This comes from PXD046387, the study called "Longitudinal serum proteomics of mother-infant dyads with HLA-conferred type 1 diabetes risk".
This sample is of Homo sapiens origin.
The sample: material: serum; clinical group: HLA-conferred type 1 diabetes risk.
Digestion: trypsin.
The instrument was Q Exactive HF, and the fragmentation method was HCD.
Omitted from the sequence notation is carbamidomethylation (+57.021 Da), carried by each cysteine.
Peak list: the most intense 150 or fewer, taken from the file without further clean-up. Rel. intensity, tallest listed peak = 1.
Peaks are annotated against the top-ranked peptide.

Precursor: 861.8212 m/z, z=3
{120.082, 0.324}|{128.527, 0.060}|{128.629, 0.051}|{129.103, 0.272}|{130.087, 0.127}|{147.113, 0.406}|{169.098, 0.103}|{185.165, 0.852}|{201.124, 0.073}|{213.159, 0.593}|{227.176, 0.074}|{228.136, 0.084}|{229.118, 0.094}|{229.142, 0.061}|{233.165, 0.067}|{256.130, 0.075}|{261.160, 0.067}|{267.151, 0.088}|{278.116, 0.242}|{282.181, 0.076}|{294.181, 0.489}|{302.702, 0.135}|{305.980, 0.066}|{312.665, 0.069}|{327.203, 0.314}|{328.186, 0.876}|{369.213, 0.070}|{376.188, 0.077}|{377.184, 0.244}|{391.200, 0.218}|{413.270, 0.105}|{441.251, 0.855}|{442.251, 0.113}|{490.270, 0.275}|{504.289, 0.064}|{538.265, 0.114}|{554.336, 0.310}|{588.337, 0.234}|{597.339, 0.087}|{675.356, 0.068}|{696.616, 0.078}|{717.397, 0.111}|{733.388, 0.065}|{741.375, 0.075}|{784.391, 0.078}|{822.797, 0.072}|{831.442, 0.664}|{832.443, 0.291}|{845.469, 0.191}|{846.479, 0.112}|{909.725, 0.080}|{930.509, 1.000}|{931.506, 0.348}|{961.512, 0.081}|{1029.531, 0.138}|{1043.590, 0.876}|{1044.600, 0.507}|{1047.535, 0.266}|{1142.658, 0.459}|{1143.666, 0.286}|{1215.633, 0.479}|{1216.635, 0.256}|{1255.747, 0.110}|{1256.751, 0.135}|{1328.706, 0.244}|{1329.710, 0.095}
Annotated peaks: 147.113 y(1), 294.181 y(2), 441.251 y(3), 554.336 y(4), 717.397 y(5), 831.442 y(6), 930.509 y(7), 1043.590 y(8), 1142.658 y(9), 1255.747 y(10), 213.159 b(2), 328.186 b(3), 588.337 b(5), 845.469 b(8), 1047.535 b(10), 1215.633 b(12), 1328.706 b(13), 129.103 y(1)-H2O, 130.087 y(1)-NH3, 1029.531 b(10)-H2O, 185.165 a(2), 169.098 int. PA, 201.124 int. DL-CO, 227.176 int. IL, 229.118 int. DL, 233.165 int. LF-CO, 256.130 int. SPA, 261.160 int. LF, 278.116 int. NY, 282.181 int. PAI, 327.203 int. LVN, 369.213 int. SPAI, 376.188 int. DLF, 377.184 int. VNY, 391.200 int. NYI, 490.270 int. LVNY, 538.265 int. NYIF, 120.082 imm(F), 442.251 y(3) isotope, 832.443 y(6) isotope, 846.479 b(8) isotope, 931.506 y(7) isotope, 1044.600 y(8) isotope, 1143.666 y(9) isotope, 1216.635 b(12) isotope, 1256.751 y(10) isotope, 1329.710 b(13) isotope
Sequence: IVDLFSGLDSPAILVLVNYIFFK - secure, 99%
PTMs: none
Formula: C127H195N25O32
Intensity explained: 91%
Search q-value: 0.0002
From protein: Corticosteroid-binding globulin (SERPINA6, P08185)
Location: 182-204
Protein's organism: Homo sapiens
Neutral mass: 2582.442 Da
Order not shown by the fragments: I1-V2, L4-F5, S6-L8, D9-S10, P11-A12